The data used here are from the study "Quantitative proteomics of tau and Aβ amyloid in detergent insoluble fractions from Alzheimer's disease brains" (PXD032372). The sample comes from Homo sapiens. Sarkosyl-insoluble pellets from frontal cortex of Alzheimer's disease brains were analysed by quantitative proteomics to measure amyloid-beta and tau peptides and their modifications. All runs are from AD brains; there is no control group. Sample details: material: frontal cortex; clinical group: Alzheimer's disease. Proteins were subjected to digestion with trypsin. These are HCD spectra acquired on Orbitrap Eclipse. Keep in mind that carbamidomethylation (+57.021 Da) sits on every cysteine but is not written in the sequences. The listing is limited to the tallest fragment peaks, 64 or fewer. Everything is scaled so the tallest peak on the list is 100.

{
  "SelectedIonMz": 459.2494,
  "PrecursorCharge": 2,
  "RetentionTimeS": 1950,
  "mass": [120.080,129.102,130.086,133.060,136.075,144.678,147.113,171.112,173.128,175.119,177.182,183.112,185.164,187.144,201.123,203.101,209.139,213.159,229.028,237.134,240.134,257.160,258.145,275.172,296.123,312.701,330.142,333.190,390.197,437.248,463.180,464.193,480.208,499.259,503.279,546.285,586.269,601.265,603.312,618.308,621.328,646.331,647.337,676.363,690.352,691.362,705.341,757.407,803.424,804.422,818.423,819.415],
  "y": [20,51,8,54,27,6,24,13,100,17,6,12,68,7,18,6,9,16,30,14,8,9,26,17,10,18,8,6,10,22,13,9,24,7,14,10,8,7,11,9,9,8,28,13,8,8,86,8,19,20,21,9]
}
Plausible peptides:
  VLSDLDQK (prob. 0.99)
PTMs: none; Formula: C39H68N10O15; Theoretical neutral mass: 916.4866 Da; Precursor mass error: -2.5 ppm; Share of listed intensity explained: 36%; Cleavages seen: 7 of 7; Source protein: Tyrosine-protein phosphatase non-receptor type 23 (PTPN23, Q9H3S7); Species: Homo sapiens; Observed mass: 916.484 Da; Stretches of unproven order: none
Interpreted peaks:
* 129.102 = y1-H2O+
* 130.086 = y1-NH3+
* 147.113 = y1+
* 185.164 = a2+
* 213.159 = b2+
* 257.160 = y2-H2O+
* 258.145 = y2-NH3+
* 275.172 = y2+
* 390.197 = y3+
* 503.279 = y4+
* 618.308 = y5+
* 705.341 = y6+
* 818.423 = y7+